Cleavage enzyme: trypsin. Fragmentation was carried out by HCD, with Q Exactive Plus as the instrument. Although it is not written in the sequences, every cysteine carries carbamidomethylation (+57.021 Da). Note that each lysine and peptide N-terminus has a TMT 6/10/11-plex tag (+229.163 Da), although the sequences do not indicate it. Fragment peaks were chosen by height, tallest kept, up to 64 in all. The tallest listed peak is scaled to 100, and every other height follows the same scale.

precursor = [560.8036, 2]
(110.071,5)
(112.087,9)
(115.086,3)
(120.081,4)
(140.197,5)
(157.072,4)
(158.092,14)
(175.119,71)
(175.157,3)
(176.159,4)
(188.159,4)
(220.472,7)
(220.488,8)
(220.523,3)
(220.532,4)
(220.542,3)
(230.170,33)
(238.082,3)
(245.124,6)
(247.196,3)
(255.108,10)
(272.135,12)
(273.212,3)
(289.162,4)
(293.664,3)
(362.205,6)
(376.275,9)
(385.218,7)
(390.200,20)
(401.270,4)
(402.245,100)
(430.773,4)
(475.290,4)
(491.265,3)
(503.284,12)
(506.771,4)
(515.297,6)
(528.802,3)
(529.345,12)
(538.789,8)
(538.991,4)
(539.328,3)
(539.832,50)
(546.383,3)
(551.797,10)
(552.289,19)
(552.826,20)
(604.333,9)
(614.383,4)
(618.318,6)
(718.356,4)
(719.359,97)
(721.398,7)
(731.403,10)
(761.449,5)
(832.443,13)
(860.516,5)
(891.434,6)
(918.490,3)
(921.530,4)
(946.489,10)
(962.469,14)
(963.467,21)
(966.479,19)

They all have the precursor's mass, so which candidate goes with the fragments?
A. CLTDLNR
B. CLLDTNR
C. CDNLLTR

(A)
Ion types: b and y; matched: 11 for A, 8 for B and 4 for C.

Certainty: secure, 99%
Interpreted peaks: Imm-R-NH3 (112.087) | y1-NH3 (158.092) | y1 (175.119) | cleaved tag (230.170) | y2-NH3 (272.135) | y2 (289.162) | a1 (362.205) | y3-NH3 (385.218) | b1 (390.200) | y3 (402.245) | a2 (475.290) | b2 (503.284) | precursor-H2O²⁺ (551.797) | precursor-NH3²⁺ (552.289) | b3 (604.333) | y5 (618.318) | b4 (719.359) | y6 (731.403) | b5 (832.443) | a6 (918.490) | b6 (946.489)